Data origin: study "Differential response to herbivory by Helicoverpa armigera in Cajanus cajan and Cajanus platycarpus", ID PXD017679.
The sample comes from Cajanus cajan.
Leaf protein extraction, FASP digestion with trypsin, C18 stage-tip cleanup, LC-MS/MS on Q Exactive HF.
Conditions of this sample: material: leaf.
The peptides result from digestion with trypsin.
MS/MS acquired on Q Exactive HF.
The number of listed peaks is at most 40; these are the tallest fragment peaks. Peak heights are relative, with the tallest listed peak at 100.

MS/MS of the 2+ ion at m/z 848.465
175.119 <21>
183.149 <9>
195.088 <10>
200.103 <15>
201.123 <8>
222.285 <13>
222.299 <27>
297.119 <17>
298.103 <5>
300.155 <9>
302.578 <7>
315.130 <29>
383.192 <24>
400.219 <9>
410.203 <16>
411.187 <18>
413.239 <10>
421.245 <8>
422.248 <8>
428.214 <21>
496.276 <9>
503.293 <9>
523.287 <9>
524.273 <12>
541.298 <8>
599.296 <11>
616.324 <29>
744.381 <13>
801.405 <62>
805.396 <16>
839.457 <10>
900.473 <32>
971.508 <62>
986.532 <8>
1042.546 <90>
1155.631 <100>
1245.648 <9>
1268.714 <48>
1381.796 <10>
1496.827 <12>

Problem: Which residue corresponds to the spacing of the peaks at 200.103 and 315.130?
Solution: The gap equals 115.027 and corresponds to aspartate (D), which has a residue mass of 115.027.

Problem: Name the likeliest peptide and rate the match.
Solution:
1. QADIIIAAVGQPNMVR 99%

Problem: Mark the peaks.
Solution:
m/z 175.119: y(1)
m/z 200.103: b(2)
m/z 297.119: b(3)-H2O
m/z 298.103: b(3)-NH3
m/z 300.155: internal ADI
m/z 315.130: b(3)
m/z 400.219: a(4)
m/z 410.203: b(4)-H2O
m/z 411.187: b(4)-NH3
m/z 413.239: internal ADII
m/z 428.214: b(4)
m/z 523.287: b(5)-H2O
m/z 524.273: b(5)-NH3
m/z 541.298: b(5)
m/z 599.296: y(5)-NH3
m/z 616.324: y(5)
m/z 744.381: y(6)
m/z 801.405: y(7)
m/z 839.457: prec-H2O²⁺
m/z 900.473: y(8)
m/z 971.508: y(9)
m/z 1042.546: y(10)
m/z 1155.631: y(11)
m/z 1268.714: y(12)
m/z 1381.796: y(13)
m/z 1496.827: y(14)

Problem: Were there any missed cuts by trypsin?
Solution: No missed cleavages.

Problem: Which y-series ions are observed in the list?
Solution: y1, y5, y6, y7, y8, y9, y10, y11, y12, y13 and y14.

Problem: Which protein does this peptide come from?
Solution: Uncharacterized protein (KK1_019008, A0A151TBI2), residues 203 to 218.